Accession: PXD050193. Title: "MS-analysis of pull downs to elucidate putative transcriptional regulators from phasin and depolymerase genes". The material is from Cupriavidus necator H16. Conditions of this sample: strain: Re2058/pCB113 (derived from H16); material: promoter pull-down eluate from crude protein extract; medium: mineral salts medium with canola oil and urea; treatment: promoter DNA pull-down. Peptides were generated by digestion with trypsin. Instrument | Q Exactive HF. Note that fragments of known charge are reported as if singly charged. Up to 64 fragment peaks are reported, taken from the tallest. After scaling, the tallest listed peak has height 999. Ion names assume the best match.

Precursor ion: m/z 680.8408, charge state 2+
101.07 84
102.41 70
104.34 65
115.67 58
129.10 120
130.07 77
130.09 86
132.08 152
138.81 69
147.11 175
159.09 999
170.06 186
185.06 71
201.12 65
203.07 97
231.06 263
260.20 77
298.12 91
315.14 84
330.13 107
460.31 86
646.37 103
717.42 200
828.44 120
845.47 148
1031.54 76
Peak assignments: {"147.11": "y_1+", "260.20": "y_2+", "460.31": "y_4+", "646.37": "y_6+", "717.42": "y_7+", "845.47": "y_8+", "1031.54": "y_9+", "231.06": "b_2+", "330.13": "b_3+", "129.10": "y_1-H2O+", "130.09": "y_1-NH3+", "828.44": "y_8-NH3+", "203.07": "a_2+", "201.12": "internal SL", "315.14": "internal WQ", "101.07": "imm. Q", "159.09": "imm. W"}
Plausible peptides:
1. DDVWQAADSLLK	firm
Chemical formula: C60H93N15O21
Theoretical neutral mass: 1359.6670 Da
Explained intensity: 77%
Bond coverage: 8 of 11
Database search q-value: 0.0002
Protein: DNA-binding protein (H16_B1261, Q0K1S3)
Residues: 12-23
Residues whose order the peaks leave open: A7-D8, S9-L10